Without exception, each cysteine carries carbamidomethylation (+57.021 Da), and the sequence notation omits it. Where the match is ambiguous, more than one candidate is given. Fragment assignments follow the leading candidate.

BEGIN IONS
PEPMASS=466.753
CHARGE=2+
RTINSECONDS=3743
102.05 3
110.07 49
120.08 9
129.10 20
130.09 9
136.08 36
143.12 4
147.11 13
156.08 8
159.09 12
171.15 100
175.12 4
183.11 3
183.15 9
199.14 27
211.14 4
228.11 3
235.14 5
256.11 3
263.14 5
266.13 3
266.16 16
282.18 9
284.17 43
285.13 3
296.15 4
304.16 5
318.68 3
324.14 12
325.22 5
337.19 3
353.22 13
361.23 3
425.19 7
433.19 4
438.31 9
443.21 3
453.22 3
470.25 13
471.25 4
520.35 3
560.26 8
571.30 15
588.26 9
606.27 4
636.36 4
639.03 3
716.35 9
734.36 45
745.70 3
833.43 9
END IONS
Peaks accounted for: y1 at 147.11, y2 at 284.17, y3 at 470.25, y4 at 571.30, y5 at 734.36, y6 at 833.43, b2 at 199.14, y1-H2O at 129.10, y1-NH3 at 130.09, y2-H2O at 266.16, y5-H2O at 716.35, a2 at 171.15, int(VY-CO) at 235.14, int(VY) at 263.14, int(WH-CO) at 296.15, int(WH) at 324.14, int(TWH) at 425.19, int(YTWH) at 588.26, H immonium at 110.07, Y immonium at 136.08, W immonium at 159.09
Proposed sequence: VVYTWHK (very high)
Modifications: none | Protein's organism: Cupriavidus metallidurans | Residues whose order the peaks leave open: none

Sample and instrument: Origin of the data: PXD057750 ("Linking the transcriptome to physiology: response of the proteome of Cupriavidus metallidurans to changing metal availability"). Sample species: Cupriavidus metallidurans CH34. Sample conditions: medium: Tris-buffered mineral salt medium with sodium gluconate. Cleavage enzyme: trypsin. Instrument = Orbitrap Exploris 480; fragmentation = HCD.